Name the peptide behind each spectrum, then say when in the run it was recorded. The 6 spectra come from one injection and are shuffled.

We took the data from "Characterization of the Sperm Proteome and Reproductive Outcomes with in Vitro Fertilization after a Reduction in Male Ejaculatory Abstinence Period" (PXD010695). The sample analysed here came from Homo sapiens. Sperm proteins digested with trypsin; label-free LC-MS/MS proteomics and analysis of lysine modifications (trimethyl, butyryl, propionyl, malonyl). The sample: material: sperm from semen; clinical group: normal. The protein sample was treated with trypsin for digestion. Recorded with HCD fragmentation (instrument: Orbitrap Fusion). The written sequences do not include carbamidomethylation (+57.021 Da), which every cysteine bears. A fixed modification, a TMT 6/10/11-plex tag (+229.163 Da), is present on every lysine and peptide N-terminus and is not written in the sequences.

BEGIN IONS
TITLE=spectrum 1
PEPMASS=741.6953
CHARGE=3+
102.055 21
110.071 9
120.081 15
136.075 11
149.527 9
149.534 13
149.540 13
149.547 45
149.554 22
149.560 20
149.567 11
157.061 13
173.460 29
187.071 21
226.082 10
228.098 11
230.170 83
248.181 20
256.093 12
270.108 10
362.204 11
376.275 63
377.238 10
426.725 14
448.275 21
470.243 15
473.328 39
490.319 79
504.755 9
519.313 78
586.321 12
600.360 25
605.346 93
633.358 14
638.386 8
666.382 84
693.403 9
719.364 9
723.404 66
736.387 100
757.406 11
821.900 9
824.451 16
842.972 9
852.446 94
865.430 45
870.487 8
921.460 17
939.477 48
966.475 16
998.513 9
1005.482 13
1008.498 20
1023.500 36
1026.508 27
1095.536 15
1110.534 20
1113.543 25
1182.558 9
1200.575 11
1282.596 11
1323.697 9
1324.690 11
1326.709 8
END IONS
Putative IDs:
1. FAAFGESSSSGTEMN(deam)NK - fairly confident, 95%
Assigned peaks:
376.275 y1
490.319 y2
605.346 y3
736.387 y4
865.430 y5
966.475 y6
1023.500 y7
1110.534 y8
377.238 b1
448.275 b2
519.313 b3
666.382 b4
723.404 b5
852.446 b6
939.477 b7
1026.508 b8
1113.543 b9
1200.575 b10
719.364 y4-17
1005.482 y7-18
921.460 b7-18
1008.498 b8-18
1095.536 b9-18
1182.558 b10-18
638.386 a4
824.451 a6
998.513 a8
187.071 internal-GE
102.055 immonium E
120.081 immonium F
230.170 tag ion
Recorded at 25.6 min

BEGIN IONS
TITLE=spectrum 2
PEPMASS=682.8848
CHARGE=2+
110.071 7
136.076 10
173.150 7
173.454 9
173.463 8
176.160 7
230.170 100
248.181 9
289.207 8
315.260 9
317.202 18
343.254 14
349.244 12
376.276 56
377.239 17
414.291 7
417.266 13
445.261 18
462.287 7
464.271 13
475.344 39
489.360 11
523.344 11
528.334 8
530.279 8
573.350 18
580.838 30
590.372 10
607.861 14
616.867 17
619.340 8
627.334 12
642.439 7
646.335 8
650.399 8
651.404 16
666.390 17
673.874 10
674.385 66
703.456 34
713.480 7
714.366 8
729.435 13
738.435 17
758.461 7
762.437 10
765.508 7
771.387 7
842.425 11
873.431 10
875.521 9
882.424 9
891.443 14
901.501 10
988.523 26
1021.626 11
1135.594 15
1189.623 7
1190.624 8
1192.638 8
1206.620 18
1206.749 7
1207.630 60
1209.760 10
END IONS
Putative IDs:
1. FSYSGAFK - confident, 99%
Assigned peaks:
376.276 y1
523.344 y2
651.404 y4
738.435 y5
901.501 y6
988.523 y7
377.239 b1
464.271 b2
627.334 b3
714.366 b4
771.387 b5
842.425 b6
349.244 a1
673.874 parent-18^2
136.076 immonium Y
230.170 tag ion
Recorded at 25.7 min

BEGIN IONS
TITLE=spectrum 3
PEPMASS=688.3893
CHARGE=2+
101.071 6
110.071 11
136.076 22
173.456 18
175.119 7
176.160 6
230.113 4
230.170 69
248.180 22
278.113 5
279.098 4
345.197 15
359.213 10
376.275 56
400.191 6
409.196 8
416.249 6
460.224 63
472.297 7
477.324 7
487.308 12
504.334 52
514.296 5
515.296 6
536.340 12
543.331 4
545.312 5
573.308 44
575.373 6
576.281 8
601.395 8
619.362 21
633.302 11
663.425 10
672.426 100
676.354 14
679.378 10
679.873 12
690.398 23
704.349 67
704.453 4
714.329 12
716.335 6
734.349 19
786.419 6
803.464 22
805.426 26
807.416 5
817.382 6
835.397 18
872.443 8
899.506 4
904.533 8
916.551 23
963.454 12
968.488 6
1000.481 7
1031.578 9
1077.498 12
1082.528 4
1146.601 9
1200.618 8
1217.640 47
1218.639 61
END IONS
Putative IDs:
1. DDLMPAQK - confident, 99%
Assigned peaks:
376.275 y1
504.334 y2
575.373 y3
672.426 y4
803.464 y5
916.551 y6
1031.578 y7
345.197 b1
460.224 b2
573.308 b3
704.349 b4
872.443 b6
487.308 y2-17
545.312 a3
676.354 a4
679.378 parent-18^2
679.873 parent-17^2
101.071 immonium Q
230.170 tag ion
Recorded at 20.2 min

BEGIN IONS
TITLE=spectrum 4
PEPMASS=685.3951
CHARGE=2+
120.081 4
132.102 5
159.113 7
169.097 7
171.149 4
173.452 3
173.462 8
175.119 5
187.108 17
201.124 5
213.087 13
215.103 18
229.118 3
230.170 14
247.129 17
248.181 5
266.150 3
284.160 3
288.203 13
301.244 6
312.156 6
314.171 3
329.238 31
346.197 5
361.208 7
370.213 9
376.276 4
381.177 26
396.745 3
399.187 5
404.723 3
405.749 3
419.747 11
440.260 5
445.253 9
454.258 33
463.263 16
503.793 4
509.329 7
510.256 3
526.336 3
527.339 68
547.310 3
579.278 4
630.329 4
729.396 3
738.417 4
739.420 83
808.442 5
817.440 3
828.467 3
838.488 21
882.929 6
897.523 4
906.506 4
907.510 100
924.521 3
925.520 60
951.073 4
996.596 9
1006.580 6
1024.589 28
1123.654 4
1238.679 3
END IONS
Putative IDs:
1. VPTPDVSVVDL - confident, 99%
Assigned peaks:
132.102 y1
247.129 y2
346.197 y3
329.238 b1
527.339 b3
739.420 b5
838.488 b6
925.520 b7
1024.589 b8
1123.654 b9
1238.679 b10
229.118 y2-18
509.329 b3-18
907.510 b7-18
1006.580 b8-18
301.244 a1
897.523 a7
996.596 a8
159.113 internal-VS-28
169.097 internal-VS-18
187.108 internal-VS
213.087 internal-PD
215.103 internal-DV
312.156 internal-PDV
314.171 internal-VVD
399.187 internal-PDVS
510.256 internal-PTPDV
230.170 tag ion
Recorded at 32.9 min

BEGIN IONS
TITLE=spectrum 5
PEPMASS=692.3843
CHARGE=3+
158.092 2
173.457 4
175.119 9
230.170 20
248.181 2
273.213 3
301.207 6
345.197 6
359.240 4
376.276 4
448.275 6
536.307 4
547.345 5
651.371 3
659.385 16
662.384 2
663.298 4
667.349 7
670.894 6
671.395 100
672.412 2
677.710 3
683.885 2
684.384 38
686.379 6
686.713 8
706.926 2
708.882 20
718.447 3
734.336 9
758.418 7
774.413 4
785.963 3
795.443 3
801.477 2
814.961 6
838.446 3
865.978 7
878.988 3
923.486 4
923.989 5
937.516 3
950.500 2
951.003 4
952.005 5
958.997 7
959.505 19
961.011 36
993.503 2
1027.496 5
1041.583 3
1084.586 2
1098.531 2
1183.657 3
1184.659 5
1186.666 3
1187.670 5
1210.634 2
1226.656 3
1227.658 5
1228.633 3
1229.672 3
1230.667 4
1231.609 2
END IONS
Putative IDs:
1. DCGTAPLKDVLQGSR - confident, 99%
Assigned peaks:
175.119 y1
659.385 y6
774.413 y7
706.926 y11^2
785.963 y13^2
865.978 y14^2
345.197 b1
663.298 b4
734.336 b5
651.371 b8^2
708.882 b9^2
758.418 b10^2
814.961 b11^2
878.988 b12^2
158.092 y1-17
686.379 parent-18^3
686.713 parent-17^3
230.170 tag ion
Recorded at 23.1 min

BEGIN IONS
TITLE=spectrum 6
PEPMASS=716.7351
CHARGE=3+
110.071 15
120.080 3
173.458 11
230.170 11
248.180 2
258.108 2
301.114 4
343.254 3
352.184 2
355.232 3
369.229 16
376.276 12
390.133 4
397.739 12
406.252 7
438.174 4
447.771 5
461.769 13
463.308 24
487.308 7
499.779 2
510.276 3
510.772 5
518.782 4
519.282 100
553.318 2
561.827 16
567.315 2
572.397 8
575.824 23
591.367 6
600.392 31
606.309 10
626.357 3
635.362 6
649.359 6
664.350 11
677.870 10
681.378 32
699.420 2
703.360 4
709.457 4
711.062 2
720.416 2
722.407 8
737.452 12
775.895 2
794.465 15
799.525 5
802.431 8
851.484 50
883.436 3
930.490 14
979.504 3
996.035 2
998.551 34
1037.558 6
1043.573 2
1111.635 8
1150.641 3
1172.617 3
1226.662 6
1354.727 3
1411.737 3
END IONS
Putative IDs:
1. LSGLHGQDLFGIW(diox)SK - fairly confident, 90%
Assigned peaks:
376.276 y1
463.308 y2
681.378 y3
851.484 y5
998.551 y6
499.779 y6^2
1111.635 y7
1226.662 y8
1411.737 y10
343.254 b1
487.308 b3
600.392 b4
737.452 b5
369.229 b5^2
794.465 b6
397.739 b6^2
461.769 b7^2
1037.558 b8
519.282 b8^2
1150.641 b9
575.824 b9^2
649.359 b10^2
1354.727 b11
677.870 b11^2
664.350 y3-17
510.276 b8-18^2
510.772 b8-17^2
567.315 b9-17^2
572.397 a4
709.457 a5
711.062 parent-17^3
301.114 internal-GQD
438.174 internal-HGQD
110.071 immonium H
120.080 immonium F
230.170 tag ion
Recorded at 31.4 min